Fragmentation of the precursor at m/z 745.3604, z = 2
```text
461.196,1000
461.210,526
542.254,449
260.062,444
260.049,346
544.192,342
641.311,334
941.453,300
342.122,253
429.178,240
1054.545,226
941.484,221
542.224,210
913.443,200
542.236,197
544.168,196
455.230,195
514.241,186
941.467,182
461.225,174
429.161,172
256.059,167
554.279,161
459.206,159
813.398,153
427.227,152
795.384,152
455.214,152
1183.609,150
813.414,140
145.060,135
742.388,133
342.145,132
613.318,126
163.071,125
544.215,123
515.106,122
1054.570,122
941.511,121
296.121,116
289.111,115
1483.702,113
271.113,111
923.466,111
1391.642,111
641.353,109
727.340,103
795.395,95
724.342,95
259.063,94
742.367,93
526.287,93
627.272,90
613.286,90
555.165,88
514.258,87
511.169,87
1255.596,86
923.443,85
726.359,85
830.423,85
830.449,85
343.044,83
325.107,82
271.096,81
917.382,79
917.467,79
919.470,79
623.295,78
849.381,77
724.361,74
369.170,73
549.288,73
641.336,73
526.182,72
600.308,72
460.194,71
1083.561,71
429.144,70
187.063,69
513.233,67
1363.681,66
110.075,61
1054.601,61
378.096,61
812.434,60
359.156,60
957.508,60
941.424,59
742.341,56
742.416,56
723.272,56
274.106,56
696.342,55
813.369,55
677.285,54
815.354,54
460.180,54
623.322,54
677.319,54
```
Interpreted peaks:
m/z 163.071: y2 +SG
m/z 677.319: y7
m/z 849.381: y9 +TA
m/z 429.161: b4
m/z 542.254: b5 +I
m/z 641.311: b6 +V
m/z 742.367: b7 +T
m/z 813.398: b8 +A
m/z 941.453: b9 +Q
m/z 1054.545: b10 +I
m/z 1183.609: b11 +E
m/z 145.060: y2-H2O
m/z 289.111: y4-H2O
m/z 296.121: b3-H2O
m/z 623.295: b6-H2O
m/z 724.342: b7-H2O
m/z 795.384: b8-H2O
m/z 923.443: b9-H2O
m/z 514.258: a5
m/z 613.318: a6
m/z 274.106: internal EGS
m/z 455.214: internal PEDI
m/z 554.279: internal PEDIV
Best candidate: SPEDIVTAQIEGSSG
How sure: 99%
PTMs: none | Error: +8.0 ppm | Share of listed intensity explained: 26% | Source protein: Piezo-type mechanosensitive ion channel component 1 (PIEZO1, Q92508) | Protein positions: 2261-2275

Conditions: The sample comes from Homo sapiens. Experimental condition: run type: fraction series; strain: IHW09060; material: HLA-homozygous B lymphoblastoid cells; medium: RPMI with 15% fetal bovine serum and sodium pyruvate; extract: HLA-DQ-bound peptides (SPVL3 antibody affinity eluate); fraction: RP-HPLC fraction 20. These are peptides measured without any protease digest. Mass spectrometer: TripleTOF 5600.